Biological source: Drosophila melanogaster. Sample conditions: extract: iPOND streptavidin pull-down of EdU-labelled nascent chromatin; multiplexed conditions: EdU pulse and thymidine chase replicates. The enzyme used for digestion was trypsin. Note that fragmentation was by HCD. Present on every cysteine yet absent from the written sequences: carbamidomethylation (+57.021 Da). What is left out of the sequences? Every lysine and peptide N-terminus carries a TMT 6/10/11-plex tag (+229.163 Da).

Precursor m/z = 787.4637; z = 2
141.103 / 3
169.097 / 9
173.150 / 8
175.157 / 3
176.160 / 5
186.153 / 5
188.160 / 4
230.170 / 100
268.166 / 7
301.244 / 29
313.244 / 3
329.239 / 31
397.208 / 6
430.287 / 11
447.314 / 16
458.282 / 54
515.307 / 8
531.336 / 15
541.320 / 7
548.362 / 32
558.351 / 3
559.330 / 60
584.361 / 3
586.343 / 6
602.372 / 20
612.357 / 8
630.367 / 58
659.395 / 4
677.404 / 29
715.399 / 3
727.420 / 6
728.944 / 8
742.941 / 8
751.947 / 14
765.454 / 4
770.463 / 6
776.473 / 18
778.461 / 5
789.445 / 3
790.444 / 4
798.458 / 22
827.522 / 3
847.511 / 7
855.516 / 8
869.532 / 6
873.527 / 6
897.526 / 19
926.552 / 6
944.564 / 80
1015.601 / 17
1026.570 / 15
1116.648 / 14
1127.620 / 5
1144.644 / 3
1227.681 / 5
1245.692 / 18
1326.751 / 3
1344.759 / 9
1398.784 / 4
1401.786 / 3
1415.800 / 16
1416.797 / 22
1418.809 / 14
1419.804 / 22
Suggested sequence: VETAPAVETKA
Confidence in the match: 99%
Lower-ranked matches: none
Elemental formula: C64[13C]8H122N14[15N]2O22
Calculated mass: 1572.9129 Da
Precursor mass error: -0.0 ppm
Matched intensity: 80%
Backbone bonds with an ion: 10 of 10
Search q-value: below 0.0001
Observed mass: 1572.913 Da
Annotated peaks: 141.10 -> AP-CO internal; 169.10 -> AP internal; 230.17 -> tag ion; 268.17 -> PAV internal; 301.24 -> a1; 329.24 -> b1; 397.21 -> PAVE internal; 430.29 -> a2; 447.31 -> y2; 458.28 -> b2; 531.34 -> a3; 541.32 -> b3-H2O; 548.36 -> y3; 559.33 -> b3; 602.37 -> a4; 612.36 -> b4-H2O; 630.37 -> b4; 659.40 -> y4-H2O; 677.40 -> y4; 727.42 -> b5; 742.94 -> b10 2+; 770.46 -> a6; 776.47 -> y5; 778.46 -> precursor-H2O 2+; 798.46 -> b6; 847.51 -> y6; 855.52 -> PAVETK internal; 869.53 -> a7; 897.53 -> b7; 926.55 -> y7-H2O; 944.56 -> y7; 1015.60 -> y8; 1026.57 -> b8; 1116.65 -> y9; 1127.62 -> b9; 1227.68 -> y10-H2O; 1245.69 -> y10